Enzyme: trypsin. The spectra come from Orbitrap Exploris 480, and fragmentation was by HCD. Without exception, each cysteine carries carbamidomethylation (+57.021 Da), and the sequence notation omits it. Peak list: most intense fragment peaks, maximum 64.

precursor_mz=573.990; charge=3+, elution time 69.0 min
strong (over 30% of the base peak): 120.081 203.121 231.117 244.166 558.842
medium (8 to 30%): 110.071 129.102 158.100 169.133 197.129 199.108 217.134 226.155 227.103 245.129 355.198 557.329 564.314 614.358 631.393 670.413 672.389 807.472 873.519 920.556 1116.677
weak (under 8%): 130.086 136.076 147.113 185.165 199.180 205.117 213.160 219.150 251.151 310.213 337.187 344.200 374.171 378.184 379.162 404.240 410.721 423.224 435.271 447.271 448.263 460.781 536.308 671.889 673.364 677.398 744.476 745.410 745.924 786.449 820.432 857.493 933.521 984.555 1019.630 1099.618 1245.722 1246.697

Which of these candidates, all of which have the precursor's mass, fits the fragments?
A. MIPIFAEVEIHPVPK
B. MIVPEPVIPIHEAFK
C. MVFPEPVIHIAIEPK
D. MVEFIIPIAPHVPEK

Chosen: C (MVFPEPVIHIAIEPK). In terms of matched b and y ions, the counts are 4 for A, 3 for B, 15 for C and 3 for D.

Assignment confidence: 99%
Fragment matches:
| m/z | ion |
|---|---|
| 203.121 | a2 |
| 244.166 | y2 |
| 558.842 | y10++ |
| 120.081 | immonium F |
| 231.117 | b2 |
| 227.103 | internal-PE |
| 1116.677 | y10 |
| 199.108 | internal-PE-CO |
| 807.472 | y7 |
| 557.329 | y5 |
| 197.129 | internal-PV |
| 920.556 | y8 |
| 670.413 | y6 |
| 614.358 | y11-H2O++ |
| 129.102 | y1-H2O |
| 245.129 | internal-FP |
| 169.133 | internal-PV-CO |
| 110.071 | immonium H |
| 226.155 | y2-H2O |
| 355.198 | y3-H2O |
| 672.389 | y12++ isotope |
| 217.134 | internal-FP-CO |
| 631.393 | internal-PVIHIA |
| 147.113 | y1 |
| 448.263 | y12+++ |
| 671.889 | y12++ |
| 460.781 | y8++ |
| 447.271 | internal-PVIH |
| 374.171 | internal-FPE |
| 423.224 | internal-PEPV |
| 251.151 | internal-IH |
| 1245.722 | y11 |
| 310.213 | internal-PVI |
| 404.240 | y7++ |
| 1019.630 | y9 |
| 673.364 | internal-PEPVIH |
| 213.160 | internal-VI |
| 786.449 | y14-NH3++ |
| 185.165 | internal-VI-CO |
| 536.308 | internal-PEPVI |
| 435.271 | internal-IHIA |
| 130.086 | y1-NH3 |
| 378.184 | b3 |